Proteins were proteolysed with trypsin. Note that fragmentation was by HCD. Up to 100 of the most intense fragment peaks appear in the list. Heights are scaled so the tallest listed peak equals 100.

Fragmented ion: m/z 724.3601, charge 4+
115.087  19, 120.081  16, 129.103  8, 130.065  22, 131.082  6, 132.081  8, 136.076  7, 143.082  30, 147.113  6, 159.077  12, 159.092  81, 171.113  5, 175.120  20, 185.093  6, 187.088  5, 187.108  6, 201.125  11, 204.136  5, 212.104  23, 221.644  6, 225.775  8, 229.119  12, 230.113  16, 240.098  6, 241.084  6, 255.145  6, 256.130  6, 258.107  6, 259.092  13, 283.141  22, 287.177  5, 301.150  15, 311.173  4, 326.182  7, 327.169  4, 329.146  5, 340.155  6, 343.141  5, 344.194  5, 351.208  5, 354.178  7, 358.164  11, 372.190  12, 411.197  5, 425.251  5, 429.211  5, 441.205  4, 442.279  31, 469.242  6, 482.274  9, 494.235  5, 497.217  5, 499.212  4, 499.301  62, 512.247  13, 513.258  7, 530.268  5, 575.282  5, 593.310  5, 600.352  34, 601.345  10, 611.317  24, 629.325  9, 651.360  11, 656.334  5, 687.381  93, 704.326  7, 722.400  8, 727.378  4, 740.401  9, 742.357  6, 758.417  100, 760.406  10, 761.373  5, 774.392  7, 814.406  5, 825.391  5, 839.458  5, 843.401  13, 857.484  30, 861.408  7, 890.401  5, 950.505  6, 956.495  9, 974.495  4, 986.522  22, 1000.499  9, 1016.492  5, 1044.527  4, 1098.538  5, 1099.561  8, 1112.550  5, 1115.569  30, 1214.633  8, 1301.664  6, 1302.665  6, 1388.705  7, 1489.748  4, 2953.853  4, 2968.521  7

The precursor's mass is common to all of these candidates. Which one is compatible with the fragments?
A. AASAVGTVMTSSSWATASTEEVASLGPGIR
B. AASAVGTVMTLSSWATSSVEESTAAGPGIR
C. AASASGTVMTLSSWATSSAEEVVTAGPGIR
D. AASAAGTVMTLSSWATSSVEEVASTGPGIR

D
Compare the matched b and y ions: 7 for A, 7 for B, 7 for C and 23 for D.

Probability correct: 0.99
Annotation:
175.120  y1+ +R
442.279  y4+ +PGI
221.644  y4++
499.301  y5+ +G
600.352  y6+ +T
687.381  y7+ +S
344.194  y7++
758.417  y8+ +A
857.484  y9+ +V
986.522  y10+ +E
1115.569  y11+ +E
1214.633  y12+ +V
1301.664  y13+ +S
1388.705  y14+ +S
1489.748  y15+ +T
143.082  b2+ +AA
230.113  b3+ +S
301.150  b4+ +A
372.190  b5+ +A
429.211  b6+ +G
629.325  b8+ +TV
861.408  b10+ +MT
974.495  b11+ +L
425.251  y4-NH3+
482.274  y5-NH3+
740.401  y8-H2O+
1098.538  y11-NH3+
212.104  b3-H2O+
283.141  b4-H2O+
354.178  b5-H2O+
411.197  b6-H2O+
512.247  b7-H2O+
611.317  b8-H2O+
742.357  b9-H2O+
843.401  b10-H2O+
956.495  b11-H2O+
115.087  a2+
131.082  internal AS-CO
159.077  internal AS
171.113  internal VA
187.108  internal SV
201.125  internal TV
229.119  internal VE
241.084  internal EE-H2O
256.130  internal TGP
259.092  internal EE
358.164  internal VEE
159.092  Imm-W
1302.665  y13+ isotope